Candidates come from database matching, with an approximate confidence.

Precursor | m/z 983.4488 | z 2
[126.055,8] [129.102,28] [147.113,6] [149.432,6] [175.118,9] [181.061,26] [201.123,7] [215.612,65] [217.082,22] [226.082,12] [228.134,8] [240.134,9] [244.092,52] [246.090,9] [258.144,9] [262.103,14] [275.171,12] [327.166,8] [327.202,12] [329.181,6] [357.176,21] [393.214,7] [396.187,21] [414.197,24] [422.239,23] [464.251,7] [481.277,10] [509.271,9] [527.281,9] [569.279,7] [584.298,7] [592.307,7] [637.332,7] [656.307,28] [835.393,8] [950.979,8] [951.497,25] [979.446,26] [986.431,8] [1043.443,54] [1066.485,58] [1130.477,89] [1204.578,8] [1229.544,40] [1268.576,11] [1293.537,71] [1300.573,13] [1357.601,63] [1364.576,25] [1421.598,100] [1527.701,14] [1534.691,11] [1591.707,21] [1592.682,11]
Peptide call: SSSIGLGAYSGSNESM[+15.9949]FGAK
ID confidence: high
Formula: C82H128N22O32S | Calculated mass: 1964.8786 Da | Precursor mass error: +2.3 ppm | Share of listed intensity explained: 75% | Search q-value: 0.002 | Order taken from the database: S12-E14, G18-A19
Assignments:
ion	m/z
y(14)	1421.598
y(11)	1130.477
y(12)	1293.537
y(14)-CH4SO	1357.601
y(11)-CH4SO	1066.485
y(10)	1043.443
b(3)-H2O	244.092
y(12)-CH4SO	1229.544
y(6)	656.307
y(1)-H2O	129.102
y(10)-CH4SO	979.446
y(13)	1364.576
b(5)-H2O	414.197
y(4)	422.239
int ES	217.082
y(16)	1591.707
b(4)-H2O	357.176
y(16)-CH4SO	1527.701
b(3)	262.103
y(13)-CH4SO	1300.573
y(3)	275.171
y(15)	1534.691
y(3)-NH3	258.144
b(6)-H2O	527.281
int GLG	228.134
y(8)-CH4SO	835.393
y(9)	986.431
y(6)-CH4SO	592.307
y(2)-NH3	201.123
b(7)-H2O	584.298
y(5)	569.279
y(1)	147.113

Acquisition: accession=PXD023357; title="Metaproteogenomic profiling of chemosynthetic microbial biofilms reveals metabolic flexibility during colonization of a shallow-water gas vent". Sample conditions: organism: microbial mat metagenome (Epsilon- and Gammaproteobacteria); material: filamentous microbial biofilm; setting: shallow-water marine gas vent, about 3 m depth; extract: total protein, Laemmli buffer and urea, in-gel trypsin digest; method: label-free nanoLC-MS/MS, C18, Q Exactive HF, data-dependent acquisition. Proteolysis was carried out with trypsin.